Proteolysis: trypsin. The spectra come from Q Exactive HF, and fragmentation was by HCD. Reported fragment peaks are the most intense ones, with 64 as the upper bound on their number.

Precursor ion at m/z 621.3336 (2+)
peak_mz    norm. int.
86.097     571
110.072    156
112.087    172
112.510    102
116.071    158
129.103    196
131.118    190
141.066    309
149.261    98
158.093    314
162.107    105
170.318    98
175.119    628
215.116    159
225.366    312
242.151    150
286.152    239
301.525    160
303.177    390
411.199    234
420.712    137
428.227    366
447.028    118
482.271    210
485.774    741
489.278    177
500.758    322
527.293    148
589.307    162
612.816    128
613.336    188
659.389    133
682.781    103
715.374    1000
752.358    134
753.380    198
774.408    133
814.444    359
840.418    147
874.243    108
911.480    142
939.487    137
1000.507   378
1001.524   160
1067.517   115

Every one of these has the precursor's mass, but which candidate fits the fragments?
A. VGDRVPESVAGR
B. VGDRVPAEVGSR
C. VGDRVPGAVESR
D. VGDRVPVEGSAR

Option A, VGDRVPESVAGR. For the b and y ions, the match counts are 11 for A, 6 for B, 6 for C and 6 for D.

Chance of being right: 99%
Peaks accounted for: 715.37 = y7; 485.77 = y9++; 175.12 = y1; 303.18 = y3; 428.23 = b4; 814.44 = y8; 158.09 = y1-NH3; 286.15 = y3-NH3; 411.20 = b4-NH3; 482.27 = internal-RVPE; 129.10 = a2; 489.28 = y5; 112.09 = Imm-R-NH3; 215.12 = y2-NH3; 527.29 = b5; 840.42 = b8; 420.71 = b8++; 939.49 = b9; 612.82 = prec-NH3++